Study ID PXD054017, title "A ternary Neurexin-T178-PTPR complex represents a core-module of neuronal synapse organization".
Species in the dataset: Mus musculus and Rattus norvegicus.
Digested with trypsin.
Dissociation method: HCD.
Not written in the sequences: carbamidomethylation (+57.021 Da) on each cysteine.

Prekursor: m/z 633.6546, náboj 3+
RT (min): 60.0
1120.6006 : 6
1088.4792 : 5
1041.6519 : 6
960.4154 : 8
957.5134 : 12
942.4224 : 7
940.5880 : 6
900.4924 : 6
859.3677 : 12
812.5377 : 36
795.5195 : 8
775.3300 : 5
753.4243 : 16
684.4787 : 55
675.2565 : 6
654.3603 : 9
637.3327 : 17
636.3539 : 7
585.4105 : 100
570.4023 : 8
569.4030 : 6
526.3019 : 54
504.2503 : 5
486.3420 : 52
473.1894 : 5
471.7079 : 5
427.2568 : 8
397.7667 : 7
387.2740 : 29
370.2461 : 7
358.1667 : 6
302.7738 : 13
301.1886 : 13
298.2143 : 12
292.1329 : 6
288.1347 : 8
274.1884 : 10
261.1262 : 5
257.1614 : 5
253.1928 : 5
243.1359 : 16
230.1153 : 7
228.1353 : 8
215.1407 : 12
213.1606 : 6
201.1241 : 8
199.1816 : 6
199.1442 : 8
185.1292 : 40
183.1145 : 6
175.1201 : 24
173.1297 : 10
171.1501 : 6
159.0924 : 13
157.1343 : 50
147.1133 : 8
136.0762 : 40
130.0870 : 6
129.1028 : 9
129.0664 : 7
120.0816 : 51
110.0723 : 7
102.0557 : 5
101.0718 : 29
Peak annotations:
- 147.1133: y1+ +K
- 301.1886: y3+ +GP
- 526.3019: y5+ +PQ
- 654.3603: y6+ +Q
- 753.4243: y7+ +V
- 900.4924: y8+ +F
- 957.5134: y9+ +G
- 1120.6006: y10+ +Y
- 201.1241: b2+ +VT
- 942.4224: b7+
- 129.1028: y1-H2O+
- 130.0870: y1-NH3+
- 637.3327: y6-NH3+
- 183.1145: b2-H2O+
- 173.1297: a2+
- 101.0718: imm. Q
- 120.0816: imm. F
- 136.0762: imm. Y
- 159.0924: imm. W
Proposed peptide: VTTWYQYGFVQPQGPK, 0.99
Modifications: none
Formula: C91H127N21O24
Precursor mass error: +3.0 ppm
Share of listed intensity explained: 32%
Backbone bonds with an ion: 9 of 15
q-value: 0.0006
Residues the ladder does not order: V1-T2, T3-Q6, P12-Q13, G14-P15
Likely co-fragmented peptide: ALLEDDSDTQQVVVLVR [z=3] - y1+ 175.1201, b2+ 185.1292, y2+ 274.1884, b3+ 298.2143, y3+ 387.2740, b4+ 427.2568, y4+ 486.3420, y5+ 585.4105, y6+ 684.4787, y7+ 812.5377, b8+ 859.3677, b9+ 960.4154, y9+ 1041.6519, b10+ 1088.4792